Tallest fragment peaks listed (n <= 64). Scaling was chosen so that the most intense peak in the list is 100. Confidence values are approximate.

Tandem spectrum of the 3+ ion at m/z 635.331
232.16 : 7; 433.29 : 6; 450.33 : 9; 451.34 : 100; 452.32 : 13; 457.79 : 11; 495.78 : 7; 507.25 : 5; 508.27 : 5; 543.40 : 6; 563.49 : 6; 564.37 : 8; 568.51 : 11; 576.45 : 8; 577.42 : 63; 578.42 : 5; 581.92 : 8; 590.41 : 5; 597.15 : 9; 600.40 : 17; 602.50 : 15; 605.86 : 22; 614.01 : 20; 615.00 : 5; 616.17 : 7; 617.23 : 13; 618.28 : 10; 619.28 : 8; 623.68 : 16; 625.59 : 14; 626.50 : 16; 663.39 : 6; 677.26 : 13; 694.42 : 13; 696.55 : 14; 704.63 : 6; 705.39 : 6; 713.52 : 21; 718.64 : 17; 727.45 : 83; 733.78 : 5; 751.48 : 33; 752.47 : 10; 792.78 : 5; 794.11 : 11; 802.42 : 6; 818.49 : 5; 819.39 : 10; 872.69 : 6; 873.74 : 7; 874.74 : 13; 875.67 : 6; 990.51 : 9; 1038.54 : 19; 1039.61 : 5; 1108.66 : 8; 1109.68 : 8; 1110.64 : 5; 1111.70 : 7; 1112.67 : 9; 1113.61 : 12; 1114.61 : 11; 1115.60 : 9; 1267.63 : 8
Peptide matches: {"(tmtpro)-QSDPSGNYGGWK(tmtpro)": 0.99}
Explained intensity: 54% | Backbone bonds with an ion: 6 of 11 | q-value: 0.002 | From protein: Proteasome subunit alpha type-4 (PSMA4, P25789) | Position in protein: 149-160 | Measured neutral mass: 1902.971 Da | Termini: one end was not made by the enzyme | Residues whose order the peaks leave open: Q1-S5, G6-N7
Peaks accounted for:
232.16 : 7 "?"; 433.29 : 6 "?"; 450.33 : 9 "?"; 451.34 : 100 "y1+"; 452.32 : 13 "y1+ 13C"; 457.79 : 11 "y5++"; 495.78 : 7 "b7++"; 507.25 : 5 "?"; 508.27 : 5 "?"; 543.40 : 6 "y7++"; 563.49 : 6 "?"; 564.37 : 8 "?"; 568.51 : 11 "b8-H2O++"; 576.45 : 8 "?"; 577.42 : 63 "b8++"; 578.42 : 5 "?"; 581.92 : 8 "?"; 590.41 : 5 "?"; 597.15 : 9 "?"; 600.40 : 17 "?"; 602.50 : 15 "?"; 605.86 : 22 "b9++"; 614.01 : 20 "?"; 615.00 : 5 "?"; 616.17 : 7 "?"; 617.23 : 13 "b3-H2O+"; 618.28 : 10 "?"; 619.28 : 8 "?"; 623.68 : 16 "?"; 625.59 : 14 "b10-H2O++"; 626.50 : 16 "y9-H2O++"; 663.39 : 6 "?"; 677.26 : 13 "?"; 694.42 : 13 "y3+"; 696.55 : 14 "?"; 704.63 : 6 "?"; 705.39 : 6 "?"; 713.52 : 21 "?"; 718.64 : 17 "b11-H2O++"; 727.45 : 83 "b11++"; 733.78 : 5 "?"; 751.48 : 33 "y4+"; 752.47 : 10 "y4+ 13C"; 792.78 : 5 "?"; 794.11 : 11 "?"; 802.42 : 6 "b5-NH3+"; 818.49 : 5 "?"; 819.39 : 10 "b5+"; 872.69 : 6 "?"; 873.74 : 7 "?"; 874.74 : 13 "?"; 875.67 : 6 "?"; 990.51 : 9 "b7+"; 1038.54 : 19 "?"; 1039.61 : 5 "?"; 1108.66 : 8 "?"; 1109.68 : 8 "?"; 1110.64 : 5 "?"; 1111.70 : 7 "?"; 1112.67 : 9 "?"; 1113.61 : 12 "?"; 1114.61 : 11 "?"; 1115.60 : 9 "?"; 1267.63 : 8 "b10+"

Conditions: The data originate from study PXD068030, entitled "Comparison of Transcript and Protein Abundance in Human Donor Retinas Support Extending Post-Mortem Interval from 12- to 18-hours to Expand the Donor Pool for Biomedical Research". In terms of species, the sample is from Homo sapiens. Digestion was done with trypsin. Acquisition: CID on Orbitrap Eclipse. Fragments were measured at unit resolution, so match them within 0.5 m/z.